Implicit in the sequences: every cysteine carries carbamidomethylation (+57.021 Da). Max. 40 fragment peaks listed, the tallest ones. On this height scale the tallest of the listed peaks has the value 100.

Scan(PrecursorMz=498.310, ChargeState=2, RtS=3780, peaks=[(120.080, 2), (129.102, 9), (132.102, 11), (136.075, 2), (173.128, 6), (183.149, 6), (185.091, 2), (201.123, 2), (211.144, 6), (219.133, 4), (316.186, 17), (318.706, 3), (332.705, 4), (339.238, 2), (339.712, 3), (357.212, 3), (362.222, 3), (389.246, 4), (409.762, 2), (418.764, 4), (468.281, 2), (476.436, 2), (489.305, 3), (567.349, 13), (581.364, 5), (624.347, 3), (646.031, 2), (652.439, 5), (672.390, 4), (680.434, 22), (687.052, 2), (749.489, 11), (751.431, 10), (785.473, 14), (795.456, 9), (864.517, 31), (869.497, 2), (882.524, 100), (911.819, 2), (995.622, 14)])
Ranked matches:
#1 LPIKEVPSL	high, 90%
#2 LPDKLIPSL	very low, 5%
More than one sequence is compatible with the scan.
PTMs: none
Chemical formula: C47H82N10O13
Explained intensity: 73%
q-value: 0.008
Protein match: Disks large-associated protein 5 (DLGAP5, Q15398)
Residues: 408-416
Taxon: Homo sapiens
Precursor neutral mass: 994.605 Da
Order not shown by the fragments: K4-E5
Ion assignments under the best match: 132.102: y_1, 219.133: y_2, 316.186: y_3, 672.390: y_6, 785.473: y_7, 882.524: y_8, 211.144: b_2, 581.364: b_5, 680.434: b_6, 389.246: b_7++, 864.517: b_8, 201.123: y_2-H2O, 183.149: a_2, 652.439: a_6, 489.305: precursor-H2O++, 185.091: internal PS, 339.238: internal PIK, 357.212: internal KEV, 468.281: internal PIKE, 567.349: internal PIKEV

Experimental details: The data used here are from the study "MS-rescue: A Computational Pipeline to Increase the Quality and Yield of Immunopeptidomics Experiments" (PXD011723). The sample is from Homo sapiens. No digest: the peptides were measured without adding a protease. Tandem mass spectra were obtained on Orbitrap Fusion Lumos.